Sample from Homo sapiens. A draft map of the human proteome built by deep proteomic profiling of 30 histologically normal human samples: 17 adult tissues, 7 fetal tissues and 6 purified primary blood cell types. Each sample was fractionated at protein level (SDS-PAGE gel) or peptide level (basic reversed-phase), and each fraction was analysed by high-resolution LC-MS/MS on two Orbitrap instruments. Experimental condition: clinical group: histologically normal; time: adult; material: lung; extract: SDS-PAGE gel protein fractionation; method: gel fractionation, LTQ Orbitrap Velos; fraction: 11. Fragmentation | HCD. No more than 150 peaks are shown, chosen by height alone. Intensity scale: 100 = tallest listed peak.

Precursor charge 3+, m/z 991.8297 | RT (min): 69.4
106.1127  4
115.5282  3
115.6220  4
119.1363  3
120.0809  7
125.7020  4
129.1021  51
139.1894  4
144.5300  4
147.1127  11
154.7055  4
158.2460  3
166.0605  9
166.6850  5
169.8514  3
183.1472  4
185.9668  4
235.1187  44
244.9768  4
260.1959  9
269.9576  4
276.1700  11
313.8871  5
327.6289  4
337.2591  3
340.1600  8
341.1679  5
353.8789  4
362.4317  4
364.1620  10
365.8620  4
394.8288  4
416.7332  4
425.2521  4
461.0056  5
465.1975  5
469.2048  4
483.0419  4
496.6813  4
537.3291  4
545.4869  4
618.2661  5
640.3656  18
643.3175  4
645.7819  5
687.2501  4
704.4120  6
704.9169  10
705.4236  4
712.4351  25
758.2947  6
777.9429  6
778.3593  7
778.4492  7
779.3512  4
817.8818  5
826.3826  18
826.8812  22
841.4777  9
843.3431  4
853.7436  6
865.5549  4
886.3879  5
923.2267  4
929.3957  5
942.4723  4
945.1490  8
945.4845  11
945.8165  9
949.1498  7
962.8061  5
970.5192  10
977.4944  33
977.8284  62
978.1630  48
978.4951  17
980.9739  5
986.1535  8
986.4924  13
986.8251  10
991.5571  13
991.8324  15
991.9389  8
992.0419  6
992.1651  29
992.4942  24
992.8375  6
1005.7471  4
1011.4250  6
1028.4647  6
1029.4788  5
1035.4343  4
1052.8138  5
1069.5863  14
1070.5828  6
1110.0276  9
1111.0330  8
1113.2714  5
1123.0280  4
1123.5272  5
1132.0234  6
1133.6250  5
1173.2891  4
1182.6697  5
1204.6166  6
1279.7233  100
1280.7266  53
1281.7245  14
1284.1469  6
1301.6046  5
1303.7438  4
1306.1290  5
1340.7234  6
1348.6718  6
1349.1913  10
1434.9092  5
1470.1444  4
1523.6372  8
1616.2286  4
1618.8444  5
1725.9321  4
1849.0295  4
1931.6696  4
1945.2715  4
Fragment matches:
m/z 147.11: y1 +K
m/z 260.20: y2 +I
m/z 712.44: y6
m/z 841.48: y7 +E
m/z 970.52: y8 +E
m/z 1069.59: y9 +V
m/z 1182.67: y10 +L
m/z 1279.72: y11 +P
m/z 640.37: y11^2
m/z 704.41: y12^2 +K
m/z 777.94: y13^2 +F
m/z 235.12: b2 +PH
m/z 364.16: b3 +E
m/z 687.25: b5 +C[Carbamidomethyl]Y
m/z 758.29: b6 +A
m/z 929.40: b7 +K[Carbamyl]
m/z 465.20: b7^2
m/z 1028.46: b8 +V
m/z 645.78: b10^2 +FD
m/z 129.10: y1-H2O
m/z 1011.43: b8-NH3
m/z 986.15: prec-NH3^3
m/z 991.83: prec^3
m/z 340.16: internal PQN
m/z 469.20: internal EPQN
m/z 120.08: Imm-F
m/z 778.45: y13^2 isotope
m/z 986.49: prec-NH3^3 isotope
m/z 986.83: prec-NH3^3 2nd isotope
m/z 992.17: prec^3 isotope
m/z 992.49: prec^3 2nd isotope
m/z 992.84: prec^3 3rd isotope
m/z 1070.58: y9 isotope
m/z 1280.73: y11 isotope
m/z 1281.72: y11 2nd isotope
Shortlist:
#1 PHEC[Carbamidomethyl]YAK[Carbamyl]VFDEFKPLVEEPQNLIK (0.95)
PTMs: carbamidomethylation on C4 and carbamylation on K7 | Formula: C136H205N33O40S | Monoisotopic mass: 2972.4742 Da | Bond coverage: 17 of 23 | From protein: Albumin (ALB, P02768)